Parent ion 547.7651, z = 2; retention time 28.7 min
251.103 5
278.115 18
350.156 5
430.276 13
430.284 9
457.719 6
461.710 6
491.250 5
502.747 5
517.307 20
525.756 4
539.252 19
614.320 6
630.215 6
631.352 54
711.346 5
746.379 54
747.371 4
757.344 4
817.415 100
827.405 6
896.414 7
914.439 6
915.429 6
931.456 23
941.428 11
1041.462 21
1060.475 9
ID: YNADNSGVVR [very strong]
Modified residues: none
Chemical formula: C45H71N15O17
Intensity explained: 73%
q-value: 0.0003
Order taken from the database: G7-R10
Explained peaks:
m/z 430.276: y4
m/z 517.307: y5
m/z 631.352: y6
m/z 746.379: y7
m/z 817.415: y8
m/z 931.456: y9
m/z 278.115: b2
m/z 614.320: y6-NH3
m/z 914.439: y9-NH3
m/z 457.719: y9-NH3²⁺
m/z 539.252: prec-NH3²⁺

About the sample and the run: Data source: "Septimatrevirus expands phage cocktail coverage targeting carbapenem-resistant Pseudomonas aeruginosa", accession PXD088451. Protease: trypsin. Instrument: timsTOF HT.